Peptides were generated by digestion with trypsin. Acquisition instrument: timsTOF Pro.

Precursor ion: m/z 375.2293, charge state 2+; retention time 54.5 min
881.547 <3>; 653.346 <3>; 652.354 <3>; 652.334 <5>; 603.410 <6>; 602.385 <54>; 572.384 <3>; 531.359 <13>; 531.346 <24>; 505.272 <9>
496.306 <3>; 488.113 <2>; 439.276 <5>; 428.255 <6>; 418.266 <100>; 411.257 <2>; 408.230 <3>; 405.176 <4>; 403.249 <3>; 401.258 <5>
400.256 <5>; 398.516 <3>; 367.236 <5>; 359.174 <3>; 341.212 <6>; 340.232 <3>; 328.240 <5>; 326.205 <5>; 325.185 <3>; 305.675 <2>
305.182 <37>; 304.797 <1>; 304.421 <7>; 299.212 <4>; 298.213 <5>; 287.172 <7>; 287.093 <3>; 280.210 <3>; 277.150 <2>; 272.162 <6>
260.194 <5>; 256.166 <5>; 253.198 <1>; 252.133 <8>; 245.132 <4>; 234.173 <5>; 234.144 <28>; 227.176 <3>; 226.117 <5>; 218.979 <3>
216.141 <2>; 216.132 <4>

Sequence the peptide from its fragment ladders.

For the precursor at m/z 375.2293 in charge state 2+, the neutral mass is 748.444 Da.

y series (read from the C-terminus; start 19.018, water plus a proton):
y2 234.144: +215.126 = a gap that may be K + S (this step gives no order)
y3 305.182: +71.038 = A
y4 418.266: +113.084 = L/I
y5 531.346: +113.080 = L/I
y6 602.385: +71.039 = A
The whole peptide (MH+) lies 147.07 above the last y ion, matching F

These steps get as far as FALLA<gap 215.126>, leaving the gaps open. Read L as L or I.

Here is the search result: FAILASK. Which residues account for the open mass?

215.126 = SK (calculated 215.127)
Calculated mass 748.448 Da; observed 748.444 Da.

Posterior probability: 99%
Marked peaks:
- 418.266: y4
- 602.385: y6
- 305.182: y3
- 234.144: y2
- 531.346: y5
- 287.172: y3-H2O
- 272.162: int. LAS
- 298.213: int. AIL
- 400.256: y4-H2O
- 216.132: y2-H2O
- 227.176: int. IL